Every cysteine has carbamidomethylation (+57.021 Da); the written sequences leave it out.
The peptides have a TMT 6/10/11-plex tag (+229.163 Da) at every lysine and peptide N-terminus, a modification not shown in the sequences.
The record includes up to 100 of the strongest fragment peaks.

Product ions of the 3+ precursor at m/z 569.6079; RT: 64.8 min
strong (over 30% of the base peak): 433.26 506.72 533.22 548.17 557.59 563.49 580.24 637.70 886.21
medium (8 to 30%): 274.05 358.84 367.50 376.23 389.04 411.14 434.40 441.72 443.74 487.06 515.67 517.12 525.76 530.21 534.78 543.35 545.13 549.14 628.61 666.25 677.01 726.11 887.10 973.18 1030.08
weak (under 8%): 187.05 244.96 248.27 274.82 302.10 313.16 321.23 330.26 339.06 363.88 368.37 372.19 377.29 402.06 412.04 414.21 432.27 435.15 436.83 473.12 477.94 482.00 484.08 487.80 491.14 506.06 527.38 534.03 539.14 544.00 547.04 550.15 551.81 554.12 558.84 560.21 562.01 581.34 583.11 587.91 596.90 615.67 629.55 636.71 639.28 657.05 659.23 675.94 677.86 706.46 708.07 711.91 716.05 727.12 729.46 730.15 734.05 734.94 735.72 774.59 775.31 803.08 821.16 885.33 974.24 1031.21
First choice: FGEYCSGEDGK
Probability: 0.99
Runners-up: none found
Molecular formula: C68[13C]8H113N15[15N]2O25S
Error: -0.3 ppm
Bonds covered: 7 of 10
Precursor neutral mass: 1705.802 Da
Order not fixed by the main ion series: F1-Y4
Annotation: y5^2+ 367.50, y1 376.23, y6^2+ 411.14, y2 433.26, y2 isotope 434.40, b5^2+ 443.74, b6^2+ 487.06, y7^2+ 491.14, b7-18^2+ 506.72, b7^2+ 515.67, y3-18 530.21, b3-18 545.13, y3 548.17, y3 isotope 549.14, precursor-18^3+ 563.49, b8^2+ 580.24, b9^2+ or y9^2+ 637.70, y4-18 659.23, b10^2+ or y10^2+ 666.25, y4 677.01, y4 isotope 677.86, b4 726.11, b4 isotope 727.12, y6 821.16, b5 886.21, b5 isotope 887.10, b6 973.18, b6 isotope 974.24

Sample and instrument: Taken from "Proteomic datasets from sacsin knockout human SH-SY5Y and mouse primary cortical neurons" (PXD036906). The sample was prepared from Mus musculus. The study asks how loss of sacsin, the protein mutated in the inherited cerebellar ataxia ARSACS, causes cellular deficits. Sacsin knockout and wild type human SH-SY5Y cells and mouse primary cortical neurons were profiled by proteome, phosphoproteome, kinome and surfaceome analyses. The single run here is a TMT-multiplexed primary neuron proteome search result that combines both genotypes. Digestion was done with trypsin. How were the ions fragmented? By CID. MS2 resolution: low (0.5 m/z tolerance).